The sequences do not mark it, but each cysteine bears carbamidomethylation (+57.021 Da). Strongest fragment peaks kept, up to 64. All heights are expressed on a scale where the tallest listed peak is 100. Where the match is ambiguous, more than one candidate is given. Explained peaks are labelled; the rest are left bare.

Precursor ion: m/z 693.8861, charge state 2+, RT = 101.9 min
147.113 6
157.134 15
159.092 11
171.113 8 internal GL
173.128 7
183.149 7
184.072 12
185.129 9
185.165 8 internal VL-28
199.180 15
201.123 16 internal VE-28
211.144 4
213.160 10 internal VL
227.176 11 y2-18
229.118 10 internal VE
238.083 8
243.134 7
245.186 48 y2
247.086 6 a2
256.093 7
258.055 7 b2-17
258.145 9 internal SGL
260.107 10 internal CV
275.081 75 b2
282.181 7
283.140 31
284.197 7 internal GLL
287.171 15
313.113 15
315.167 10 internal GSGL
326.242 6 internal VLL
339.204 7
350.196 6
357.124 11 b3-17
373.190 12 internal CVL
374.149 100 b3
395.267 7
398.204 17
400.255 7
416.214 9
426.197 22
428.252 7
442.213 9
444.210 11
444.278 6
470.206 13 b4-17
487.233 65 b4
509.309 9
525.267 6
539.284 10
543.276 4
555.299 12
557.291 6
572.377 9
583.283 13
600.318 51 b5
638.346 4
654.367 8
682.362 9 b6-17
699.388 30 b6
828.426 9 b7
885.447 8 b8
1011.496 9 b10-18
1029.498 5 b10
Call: NCVLLVEGSGLLL
Estimated confidence: 99%
Formula: C61H107N15O19S | Monoisotopic mass: 1385.7588 Da | From protein: protein-glutamine gamma-glutamyltransferase (TGM3, F6YMM5) | Protein positions: 628-640 | Neutral mass: 1385.758 Da | Residues whose order the peaks leave open: N1-C2, S9-G10

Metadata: The biological material was derived from Equus caballus. Proteolysis was carried out with trypsin. Fragmented using HCD.